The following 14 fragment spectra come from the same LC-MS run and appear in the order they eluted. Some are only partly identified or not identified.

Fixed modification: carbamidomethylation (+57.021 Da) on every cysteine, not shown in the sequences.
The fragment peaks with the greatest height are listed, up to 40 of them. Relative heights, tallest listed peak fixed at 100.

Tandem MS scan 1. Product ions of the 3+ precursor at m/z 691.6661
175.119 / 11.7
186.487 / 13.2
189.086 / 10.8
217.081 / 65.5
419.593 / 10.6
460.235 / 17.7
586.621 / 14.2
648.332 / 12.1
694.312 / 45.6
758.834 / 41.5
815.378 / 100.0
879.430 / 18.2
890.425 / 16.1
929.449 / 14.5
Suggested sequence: SEVKLESEHDRDLEGSSR (90%)
Mods: none
Matched intensity: 86%
What each peak is: {"175.119": "y(1)", "189.086": "a(2)", "217.081": "b(2)", "460.235": "y(8)(2+)", "586.621": "y(15)(3+)", "648.332": "y(6)", "694.312": "y(12)(2+)", "758.834": "y(13)(2+)", "815.378": "y(14)(2+)", "879.430": "y(15)(2+)"}

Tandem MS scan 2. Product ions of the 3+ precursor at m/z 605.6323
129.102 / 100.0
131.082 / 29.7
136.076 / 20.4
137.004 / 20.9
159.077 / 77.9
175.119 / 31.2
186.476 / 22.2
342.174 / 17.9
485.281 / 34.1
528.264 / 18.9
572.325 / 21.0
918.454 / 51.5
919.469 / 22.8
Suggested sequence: TGAGMITQHSSTASPVNR (90%)
Mods: none
Matched intensity: 52%
What each peak is: {"131.082": "a(2)", "159.077": "b(2)", "175.119": "y(1)", "485.281": "y(4)", "528.264": "y(10)(2+)", "918.454": "y(9)"}

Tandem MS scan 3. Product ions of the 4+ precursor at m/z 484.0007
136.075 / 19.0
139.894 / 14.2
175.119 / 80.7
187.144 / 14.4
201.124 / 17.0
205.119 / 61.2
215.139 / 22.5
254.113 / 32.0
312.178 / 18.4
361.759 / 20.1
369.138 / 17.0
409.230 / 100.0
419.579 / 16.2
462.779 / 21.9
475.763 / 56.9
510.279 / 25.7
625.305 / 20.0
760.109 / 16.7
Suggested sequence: GEKVEVSHVTLEDTPHR (90%)
Mods: none
Matched intensity: 63%
What each peak is: {"175.119": "y(1)", "187.144": "internal TL-CO", "201.124": "internal VT", "205.119": "y(3)(2+)", "215.139": "internal TL", "312.178": "y(2)", "409.230": "y(3)", "510.279": "y(4)", "625.305": "y(5)"}

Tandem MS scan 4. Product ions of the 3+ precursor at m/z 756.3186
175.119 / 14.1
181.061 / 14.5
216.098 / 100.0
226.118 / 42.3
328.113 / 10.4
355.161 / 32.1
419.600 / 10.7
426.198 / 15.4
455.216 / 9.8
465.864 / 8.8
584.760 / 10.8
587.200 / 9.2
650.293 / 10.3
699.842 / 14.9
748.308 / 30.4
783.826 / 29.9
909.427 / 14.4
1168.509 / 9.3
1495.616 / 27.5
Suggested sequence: SQMPQEAPDDSGDMKETMNR (90%)
Mods: none
Matched intensity: 86%
What each peak is: {"175.119": "y(1)", "216.098": "b(2)", "226.118": "internal PQ", "328.113": "internal PDD", "355.161": "internal PQE", "426.198": "internal PQEA", "455.216": "y(7)(2+)", "584.760": "y(10)(2+)", "650.293": "y(5)", "748.308": "y(13)(2+)", "783.826": "y(14)(2+)", "909.427": "y(7)", "1168.509": "y(10)", "1495.616": "y(13)"}

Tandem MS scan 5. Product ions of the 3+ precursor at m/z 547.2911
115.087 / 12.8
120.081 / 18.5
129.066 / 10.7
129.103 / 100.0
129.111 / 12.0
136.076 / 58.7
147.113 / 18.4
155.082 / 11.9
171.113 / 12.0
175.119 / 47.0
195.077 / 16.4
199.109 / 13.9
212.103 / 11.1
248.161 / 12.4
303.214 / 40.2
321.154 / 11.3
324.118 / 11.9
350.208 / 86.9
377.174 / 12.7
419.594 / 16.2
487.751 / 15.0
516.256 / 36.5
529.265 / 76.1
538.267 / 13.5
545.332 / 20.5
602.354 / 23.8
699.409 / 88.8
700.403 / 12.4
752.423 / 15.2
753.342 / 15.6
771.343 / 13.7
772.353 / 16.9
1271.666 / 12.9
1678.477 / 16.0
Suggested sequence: EKEDPTAVAPGPSLTK (90%)
Mods: none
Matched intensity: 45%
What each peak is: {"129.103": "y(1)-H2O", "147.113": "y(1)", "248.161": "y(2)", "350.208": "y(7)(2+)", "377.174": "b(7)-H2O(2+)", "545.332": "y(5)", "602.354": "y(6)", "699.409": "y(7)", "752.423": "y(8)-H2O", "753.342": "b(7)-H2O", "771.343": "b(7)"}

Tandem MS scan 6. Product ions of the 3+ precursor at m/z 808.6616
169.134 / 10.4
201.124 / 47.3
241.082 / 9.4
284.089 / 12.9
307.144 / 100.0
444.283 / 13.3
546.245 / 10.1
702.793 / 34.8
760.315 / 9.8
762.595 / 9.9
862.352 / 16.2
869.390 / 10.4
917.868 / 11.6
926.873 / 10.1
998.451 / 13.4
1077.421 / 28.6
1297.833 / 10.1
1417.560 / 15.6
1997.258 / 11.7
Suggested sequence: AAQGDEEGFDYNEEQRYDCK (90%)
Mods: only the fixed ones
Matched intensity: 57%
What each peak is: {"307.144": "y(2)", "702.793": "y(10)(2+)", "760.315": "y(11)(2+)", "862.352": "y(13)(2+)", "869.390": "y(6)", "917.868": "y(14)-H2O(2+)", "926.873": "y(14)(2+)", "1077.421": "y(17)(2+)"}

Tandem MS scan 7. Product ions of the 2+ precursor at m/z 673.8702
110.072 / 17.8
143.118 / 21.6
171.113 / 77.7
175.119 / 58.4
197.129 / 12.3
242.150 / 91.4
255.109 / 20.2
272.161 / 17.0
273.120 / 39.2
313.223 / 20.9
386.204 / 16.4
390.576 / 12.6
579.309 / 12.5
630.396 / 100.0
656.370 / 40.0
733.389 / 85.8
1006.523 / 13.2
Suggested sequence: LGAVTATPGPTSFK (90%)
Mods: none
Matched intensity: 49%
What each peak is: {"143.118": "a(2)", "171.113": "b(2)", "242.150": "b(3)", "272.161": "internal AVT", "579.309": "y(5)", "733.389": "y(7)", "1006.523": "y(10)"}

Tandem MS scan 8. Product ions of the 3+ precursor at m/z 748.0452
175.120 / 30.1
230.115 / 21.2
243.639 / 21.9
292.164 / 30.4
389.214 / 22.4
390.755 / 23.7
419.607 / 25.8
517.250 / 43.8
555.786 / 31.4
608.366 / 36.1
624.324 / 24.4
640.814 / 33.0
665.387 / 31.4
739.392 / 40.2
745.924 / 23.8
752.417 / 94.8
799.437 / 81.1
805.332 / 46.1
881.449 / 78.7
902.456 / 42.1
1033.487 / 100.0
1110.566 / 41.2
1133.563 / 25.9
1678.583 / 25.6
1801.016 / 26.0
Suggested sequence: GWRLPEYMVTQESGPAHRK (90%)
Mods: none
Matched intensity: 56%
What each peak is: {"230.115": "internal TQ", "517.250": "b(8)(2+)", "555.786": "y(10)(2+)", "608.366": "y(5)", "665.387": "y(6)", "739.392": "b(6)", "752.417": "y(7)", "881.449": "y(8)", "902.456": "b(7)", "1033.487": "b(8)", "1110.566": "y(10)"}

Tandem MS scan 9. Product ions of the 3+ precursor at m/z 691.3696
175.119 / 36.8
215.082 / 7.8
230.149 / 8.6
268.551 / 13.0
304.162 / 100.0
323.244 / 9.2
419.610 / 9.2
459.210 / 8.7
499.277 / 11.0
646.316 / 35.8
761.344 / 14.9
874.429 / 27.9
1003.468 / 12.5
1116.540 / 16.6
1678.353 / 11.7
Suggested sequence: KLVEETKQLELDLNDER (90%)
Mods: none
Matched intensity: 84%
What each peak is: {"175.119": "y(1)", "230.149": "internal TK", "304.162": "y(2)", "323.244": "b(3)-H2O", "459.210": "internal VEET", "646.316": "y(5)", "761.344": "y(6)", "874.429": "y(7)", "1003.468": "y(8)", "1116.540": "y(9)"}

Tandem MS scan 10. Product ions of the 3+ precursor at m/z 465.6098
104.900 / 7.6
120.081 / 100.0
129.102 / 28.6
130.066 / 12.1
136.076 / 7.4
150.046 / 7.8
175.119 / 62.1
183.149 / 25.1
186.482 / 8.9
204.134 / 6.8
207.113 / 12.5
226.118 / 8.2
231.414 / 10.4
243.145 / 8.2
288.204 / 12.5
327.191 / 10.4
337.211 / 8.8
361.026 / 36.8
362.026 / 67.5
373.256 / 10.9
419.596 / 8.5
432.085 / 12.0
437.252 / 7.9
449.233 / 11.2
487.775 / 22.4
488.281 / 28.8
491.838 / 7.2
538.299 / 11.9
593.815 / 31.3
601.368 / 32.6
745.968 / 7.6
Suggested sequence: NKNGVAPIIDVVR (90%)
Mods: none
Matched intensity: 24%
What each peak is: {"175.119": "y(1)", "226.118": "b(2)-NH3", "243.145": "b(2)", "373.256": "y(3)", "488.281": "y(4)", "601.368": "y(5)"}

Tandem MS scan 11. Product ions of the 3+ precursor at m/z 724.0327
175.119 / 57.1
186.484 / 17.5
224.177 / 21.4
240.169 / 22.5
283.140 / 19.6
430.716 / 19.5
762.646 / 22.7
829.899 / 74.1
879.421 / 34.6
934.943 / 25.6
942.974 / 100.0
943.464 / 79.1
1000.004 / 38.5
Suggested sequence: GNLKVHYMTHGTNNNSARR (60%)
What each peak is: {"175.119": "y(1)", "879.421": "y(15)(2+)", "934.943": "y(16)-NH3(2+)", "943.464": "b(8)", "1000.004": "y(17)(2+)"}

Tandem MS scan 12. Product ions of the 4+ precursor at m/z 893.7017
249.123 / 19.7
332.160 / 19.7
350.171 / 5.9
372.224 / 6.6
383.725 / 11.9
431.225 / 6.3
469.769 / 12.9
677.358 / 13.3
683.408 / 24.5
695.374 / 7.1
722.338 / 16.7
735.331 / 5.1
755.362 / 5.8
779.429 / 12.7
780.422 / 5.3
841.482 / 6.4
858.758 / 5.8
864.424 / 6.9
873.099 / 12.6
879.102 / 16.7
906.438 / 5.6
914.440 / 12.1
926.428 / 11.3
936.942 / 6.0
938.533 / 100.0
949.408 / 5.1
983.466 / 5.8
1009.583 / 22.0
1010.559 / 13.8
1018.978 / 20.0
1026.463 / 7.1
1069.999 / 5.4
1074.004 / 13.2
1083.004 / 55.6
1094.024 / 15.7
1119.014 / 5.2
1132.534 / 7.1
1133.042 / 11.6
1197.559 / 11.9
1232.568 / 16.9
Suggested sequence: YYDHRVDTECKGVIDLAEVEAVAPGTPTIGAPK (90%)
Mods: only the fixed ones
Matched intensity: 58%
What each peak is: {"372.224": "y(4)", "383.725": "y(8)-H2O(2+)", "469.769": "y(10)(2+)", "683.408": "y(7)", "722.338": "b(18)(3+)", "735.331": "b(5)", "755.362": "b(19)(3+)", "841.482": "y(9)", "926.428": "b(15)(2+)", "938.533": "y(10)", "949.408": "b(7)", "1009.583": "y(11)", "1074.004": "b(18)-H2O(2+)", "1083.004": "b(18)(2+)", "1132.534": "b(19)(2+)", "1133.042": "b(19)(2+) isotope", "1232.568": "b(21)(2+)"}

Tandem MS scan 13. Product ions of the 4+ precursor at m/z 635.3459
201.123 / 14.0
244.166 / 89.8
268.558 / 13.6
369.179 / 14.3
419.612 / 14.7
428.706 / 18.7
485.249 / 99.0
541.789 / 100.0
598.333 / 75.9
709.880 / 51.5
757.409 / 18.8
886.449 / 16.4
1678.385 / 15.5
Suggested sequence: FRAHETNLLIATSVVEEGVDIPK (90%)
Mods: none
Matched intensity: 77%
What each peak is: {"244.166": "y(2)", "428.706": "b(7)(2+)", "485.249": "b(8)(2+)", "541.789": "b(9)(2+)", "598.333": "b(10)(2+)", "757.409": "y(7)", "886.449": "y(8)"}

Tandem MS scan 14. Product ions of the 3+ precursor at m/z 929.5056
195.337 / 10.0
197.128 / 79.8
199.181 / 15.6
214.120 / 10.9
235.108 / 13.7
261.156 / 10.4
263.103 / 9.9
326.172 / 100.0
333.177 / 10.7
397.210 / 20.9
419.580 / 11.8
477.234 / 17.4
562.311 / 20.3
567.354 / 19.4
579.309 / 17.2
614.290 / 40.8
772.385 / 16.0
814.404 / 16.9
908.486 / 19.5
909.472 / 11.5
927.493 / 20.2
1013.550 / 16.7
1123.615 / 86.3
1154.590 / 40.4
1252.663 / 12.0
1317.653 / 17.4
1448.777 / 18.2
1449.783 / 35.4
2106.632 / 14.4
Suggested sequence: DFPVEAIKLPEVPVEPVLTVHSENK (90%)
Mods: none
Matched intensity: 67%
What each peak is: {"197.128": "internal PV", "235.108": "a(2)", "261.156": "y(2)", "263.103": "b(2)", "326.172": "internal PVE", "397.210": "internal PVEA", "477.234": "y(4)", "562.311": "y(10)(2+)", "614.290": "y(5)", "772.385": "b(7)", "814.404": "y(7)", "909.472": "y(8)-H2O", "927.493": "y(8)", "1123.615": "y(10)", "1252.663": "y(11)", "1448.777": "y(13)"}

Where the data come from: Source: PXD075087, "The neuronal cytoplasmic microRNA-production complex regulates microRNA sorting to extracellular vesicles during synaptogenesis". Origin (species): Rattus norvegicus. Sample conditions: material: primary embryonic neurons; time: 7 days in vitro; treatment: TRBP antibody immunoprecipitation. Protease: trypsin. Analysis was carried out on Q Exactive Plus.